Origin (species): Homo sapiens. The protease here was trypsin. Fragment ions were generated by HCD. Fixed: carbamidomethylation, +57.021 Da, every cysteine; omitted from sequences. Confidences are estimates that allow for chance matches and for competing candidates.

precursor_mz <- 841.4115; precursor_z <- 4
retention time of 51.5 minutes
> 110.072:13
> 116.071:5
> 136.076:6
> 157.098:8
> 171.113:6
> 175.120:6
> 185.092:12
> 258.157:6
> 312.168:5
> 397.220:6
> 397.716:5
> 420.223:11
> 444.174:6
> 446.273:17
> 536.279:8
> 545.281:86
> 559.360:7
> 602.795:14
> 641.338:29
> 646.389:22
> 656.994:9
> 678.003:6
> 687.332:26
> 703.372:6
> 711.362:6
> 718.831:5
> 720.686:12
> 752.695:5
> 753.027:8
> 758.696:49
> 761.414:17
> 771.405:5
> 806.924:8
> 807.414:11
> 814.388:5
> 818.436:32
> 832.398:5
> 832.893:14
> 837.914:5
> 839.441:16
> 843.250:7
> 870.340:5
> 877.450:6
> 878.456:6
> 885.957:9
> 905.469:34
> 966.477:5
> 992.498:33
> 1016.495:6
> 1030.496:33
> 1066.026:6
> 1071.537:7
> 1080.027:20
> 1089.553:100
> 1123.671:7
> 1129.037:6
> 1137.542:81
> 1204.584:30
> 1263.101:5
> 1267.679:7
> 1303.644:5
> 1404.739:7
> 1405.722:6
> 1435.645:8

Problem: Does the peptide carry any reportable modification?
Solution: No modifications to list.

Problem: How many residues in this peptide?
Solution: It has 32 residues.

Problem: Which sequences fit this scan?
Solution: TRPASQPTPFALHHAASCEVDPSSGDSISLAR - confident, 99%

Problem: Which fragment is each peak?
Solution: y1 175.120; y4 446.273; y5 559.360; y6 646.389; y7 761.414; y8 818.436; y9 905.469; y10 992.498; y11 1089.553; y11++ 545.281; y12 1204.584; y12++ 602.795; y13 1303.644; b2 258.157; b6 641.338; b8 839.441; b8++ 420.223; b12 1267.679; b13 1404.739; b14++ 771.405; b15++ 806.924; b17++ 885.957; b19++ 1030.496; b19+++ 687.332; b20++ 1080.027; b21++ 1137.542; b21+++ 758.696; y11-H2O 1071.537; y11-H2O++ 536.279; b6-H2O++ 312.168; b17-NH3++ 877.450; b21-NH3++ 1129.037; PS-CO internal 157.098; PS internal 185.092; PSSGD internal 444.174; PFALHH internal 703.372; immonium H 110.072